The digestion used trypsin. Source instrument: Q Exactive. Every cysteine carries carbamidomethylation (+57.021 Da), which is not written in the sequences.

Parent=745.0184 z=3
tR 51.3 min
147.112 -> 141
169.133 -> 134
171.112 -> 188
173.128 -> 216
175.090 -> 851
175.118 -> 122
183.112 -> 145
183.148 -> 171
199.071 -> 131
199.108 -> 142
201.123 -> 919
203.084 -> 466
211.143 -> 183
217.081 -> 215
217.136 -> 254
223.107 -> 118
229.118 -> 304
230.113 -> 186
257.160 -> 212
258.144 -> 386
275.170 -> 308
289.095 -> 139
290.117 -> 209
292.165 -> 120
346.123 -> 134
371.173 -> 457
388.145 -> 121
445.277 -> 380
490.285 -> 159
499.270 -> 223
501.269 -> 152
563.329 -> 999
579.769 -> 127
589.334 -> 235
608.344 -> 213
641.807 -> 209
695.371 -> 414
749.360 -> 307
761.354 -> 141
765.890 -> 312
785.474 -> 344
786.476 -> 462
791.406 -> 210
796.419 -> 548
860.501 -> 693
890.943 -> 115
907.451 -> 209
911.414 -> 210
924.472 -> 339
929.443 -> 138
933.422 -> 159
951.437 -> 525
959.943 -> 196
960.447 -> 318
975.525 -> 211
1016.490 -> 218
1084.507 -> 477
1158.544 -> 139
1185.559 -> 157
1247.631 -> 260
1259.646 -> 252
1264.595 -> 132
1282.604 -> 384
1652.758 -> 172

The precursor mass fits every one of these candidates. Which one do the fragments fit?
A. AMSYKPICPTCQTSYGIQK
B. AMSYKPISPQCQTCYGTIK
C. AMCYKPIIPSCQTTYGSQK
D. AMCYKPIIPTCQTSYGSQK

A
For the b and y ions, the match counts are 17 for A, 6 for B, 3 for C and 3 for D.

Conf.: 99%
Annotated peaks:
mz,ion
147.112,y1
175.090,a2
203.084,b2
257.160,y2-H2O
258.144,y2-NH3
275.170,y2
290.117,b3
371.173,internal PIC
445.277,y4
499.270,internal KPIC
608.344,y5
641.807,y11^2
695.371,y6
791.406,b7
796.419,y7
890.943,y15^2
907.451,y8-NH3
924.472,y8
933.422,b8-H2O
951.437,b8
1084.507,y9
1185.559,y10
1264.595,y11-H2O
1282.604,y11
1652.758,y14